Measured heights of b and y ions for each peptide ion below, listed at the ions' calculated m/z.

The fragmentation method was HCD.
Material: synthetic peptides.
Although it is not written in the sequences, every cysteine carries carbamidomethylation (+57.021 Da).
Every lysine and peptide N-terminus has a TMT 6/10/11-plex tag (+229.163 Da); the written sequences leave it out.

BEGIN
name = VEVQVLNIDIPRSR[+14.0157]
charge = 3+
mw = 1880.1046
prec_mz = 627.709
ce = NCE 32
mass	int	Annotation
189.135	6	y1
265.164	7	y4(2+)
276.167	2	y2
321.706	100	y5(2+)
329.239	4	b1
379.219	3	y6(2+)
435.761	3	y7(2+)
458.281	7	b2
492.783	4	y8(2+)
529.320	9	y4
549.325	3	y9(2+)
557.350	8	b3
598.859	1	y10(2+)
642.405	8	y5
662.888	2	y11(2+)
685.408	20	b4
712.423	7	y12(2+)
757.432	7	y6
776.944	10	y13(2+)
784.477	21	b5
803.480	2	b12(2+)
846.996	3	b13(2+)
870.516	2	y7
897.561	6	b6
984.559	4	y8
1011.604	6	b7
1097.643	2	y9
1239.715	18	b9
END

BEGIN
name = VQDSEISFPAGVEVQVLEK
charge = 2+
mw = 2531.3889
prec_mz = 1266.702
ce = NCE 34
mass	int	Annotation
329.239	26	b1
376.276	60	y1
457.297	23	b2
505.318	29	y2
572.324	67	b3
618.402	27	y3
659.356	13	b4
717.471	19	y4
788.399	52	b5
845.529	27	y5
901.483	54	b6
944.598	21	y6
988.515	44	b7
1073.640	15	y7
1135.583	60	b8
1229.730	21	y9
1397.820	100	y11
1544.889	15	y12
1631.921	23	y13
END

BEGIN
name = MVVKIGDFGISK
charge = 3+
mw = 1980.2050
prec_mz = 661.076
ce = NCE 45
mass	int	Annotation
361.211	100	b1
376.276	44	y1
458.806	29	b4(2+)
460.279	91	b2
463.308	82	y2
515.348	6	b5(2+)
543.859	5	b6(2+)
559.348	55	b3
576.392	47	y3
601.373	49	b7(2+)
633.413	26	y4
674.907	9	b8(2+)
703.418	15	b9(2+)
711.940	6	y9(2+)
761.474	17	y10(2+)
780.482	47	y5
803.476	1	b11(2+)
811.008	3	y11(2+)
895.509	8	y6
916.605	10	b4
952.530	31	y7
1065.614	16	y8
1086.711	1	b6
1201.738	7	b7
1348.806	2	b8
1405.828	2	b9
END

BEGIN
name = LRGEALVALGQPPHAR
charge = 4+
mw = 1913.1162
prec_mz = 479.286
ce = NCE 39
mass	int	Annotation
175.119	9	y1
192.111	4	y3(2+)
240.638	10	y4(2+)
246.156	5	y2
289.164	18	y5(2+)
343.213	4	b4(2+)
378.732	6	b5(2+)
383.215	10	y3
435.274	32	b6(2+)
480.268	52	y4
484.808	63	b7(2+)
520.327	100	b8(2+)
576.869	13	b9(2+)
577.320	45	y5
605.379	15	b10(2+)
669.409	3	b11(2+)
756.457	2	b5
762.401	5	y7
869.541	8	b6
968.609	4	b7
1039.646	8	b8
1209.752	2	b10
END

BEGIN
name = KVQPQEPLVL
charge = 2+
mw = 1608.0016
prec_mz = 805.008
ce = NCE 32
mass	int	Annotation
231.170	7	y2
344.254	1	y3
441.307	14	y4
520.337	25	b5(2+)
570.350	2	y5
584.858	100	b6(2+)
587.428	8	b1
633.385	60	b7(2+)
686.497	8	b2
689.927	94	b8(2+)
739.461	32	b9(2+)
795.461	3	y7
814.555	28	b3
1039.666	8	b5
1168.709	22	b6
1378.846	1	b8
END

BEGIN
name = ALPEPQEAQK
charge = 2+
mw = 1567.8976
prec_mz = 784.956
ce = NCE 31
mass	int	Annotation
301.207	40	b1
376.276	12	y1
414.291	100	b2
465.266	13	y6(2+)
504.334	8	y2
511.344	2	b3
575.371	15	y3
578.314	8	y8(2+)
634.856	15	y9(2+)
640.387	32	b4
704.414	6	y4
832.473	2	y5
865.498	3	b6
929.525	48	y6
994.541	7	b7
1058.568	3	y7
1065.578	4	b8
1155.621	90	y8
1193.636	6	b9
1268.705	12	y9
END

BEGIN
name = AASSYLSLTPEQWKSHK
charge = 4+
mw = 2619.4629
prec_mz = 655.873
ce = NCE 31
mass	int	Annotation
376.276	15	y1
499.957	30	y8(3+)
533.640	10	y9(3+)
546.308	15	b4
572.356	10	y5(2+)
600.367	10	y3
636.385	10	y6(2+)
700.906	5	y7(2+)
709.372	35	b5
749.433	100	y8(2+)
799.956	25	y9(2+)
856.498	5	y10(2+)
900.014	10	y11(2+)
909.488	10	b7
END

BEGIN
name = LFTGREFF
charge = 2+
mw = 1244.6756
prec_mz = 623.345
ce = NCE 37
mass	int	Annotation
166.086	48	y1
313.155	46	y2
343.254	100	b1
402.750	87	b5(2+)
467.271	64	b6(2+)
490.323	65	b2
540.806	22	b7(2+)
591.370	44	b3
648.392	39	b4
756.367	41	y6
903.436	94	y7
END

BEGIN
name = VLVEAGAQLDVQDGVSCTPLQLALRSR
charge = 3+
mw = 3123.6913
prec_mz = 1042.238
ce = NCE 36
mass	int	Annotation
175.119	9	y1
262.151	7	y2
329.239	41	b1
442.323	32	b2
527.330	9	y9(2+)
541.391	23	b3
577.854	2	y10(2+)
602.373	2	y5
670.434	30	b4
701.385	5	y12(2+)
741.471	16	b5
779.430	100	y14(2+)
798.492	18	b6
836.944	5	y15(2+)
869.529	20	b7
900.973	2	y16(2+)
950.507	43	y17(2+)
997.588	18	b8
1008.021	2	y18(2+)
1053.653	7	y9
1110.672	7	b9
1192.621	7	y22(2+)
1225.699	27	b10
1228.140	9	y23(2+)
1292.661	7	y24(2+)
1324.767	7	b11
1342.195	7	y25(2+)
1398.737	11	y26(2+)
1401.763	5	y12
1475.797	2	b26(2+)
1557.853	7	y14
1567.853	11	b13
END

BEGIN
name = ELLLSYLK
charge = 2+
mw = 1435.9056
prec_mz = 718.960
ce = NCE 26
mass	int	Annotation
359.213	44	b1
376.276	53	y1
472.297	32	b2
489.360	35	y2
585.381	78	b3
652.423	28	y3
698.465	88	b4
739.455	100	y4
785.497	36	b5
852.539	98	y5
948.560	30	b6
965.623	55	y6
1061.644	38	b7
1078.707	31	y7
END